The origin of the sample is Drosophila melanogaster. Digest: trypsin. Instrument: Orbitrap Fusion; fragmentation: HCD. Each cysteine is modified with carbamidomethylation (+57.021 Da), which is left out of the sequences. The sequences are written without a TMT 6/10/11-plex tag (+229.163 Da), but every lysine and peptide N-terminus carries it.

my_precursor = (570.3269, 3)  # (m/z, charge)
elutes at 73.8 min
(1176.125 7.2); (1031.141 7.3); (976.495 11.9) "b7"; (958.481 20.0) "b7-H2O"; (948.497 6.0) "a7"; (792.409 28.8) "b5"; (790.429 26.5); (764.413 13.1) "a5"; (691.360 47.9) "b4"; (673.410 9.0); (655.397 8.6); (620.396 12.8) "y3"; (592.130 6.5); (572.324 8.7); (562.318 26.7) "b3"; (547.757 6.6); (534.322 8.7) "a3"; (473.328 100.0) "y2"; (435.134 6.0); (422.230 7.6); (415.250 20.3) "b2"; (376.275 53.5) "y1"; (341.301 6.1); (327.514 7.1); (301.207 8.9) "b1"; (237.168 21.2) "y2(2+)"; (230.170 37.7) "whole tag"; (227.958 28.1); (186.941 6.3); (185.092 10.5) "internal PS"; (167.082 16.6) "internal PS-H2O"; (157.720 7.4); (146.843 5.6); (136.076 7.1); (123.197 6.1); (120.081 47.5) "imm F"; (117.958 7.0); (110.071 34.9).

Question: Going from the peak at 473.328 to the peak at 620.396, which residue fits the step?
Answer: For a gap of 147.068, the match is phenylalanine (F), with residue mass 147.068.

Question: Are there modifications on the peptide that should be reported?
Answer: No modification to report.

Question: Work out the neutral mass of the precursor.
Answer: By the relation M = (m/z − 1.00728) × 3, M is 1707.959 Da.

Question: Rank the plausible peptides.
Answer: ANFETPSIFPK
Confidence: almost certain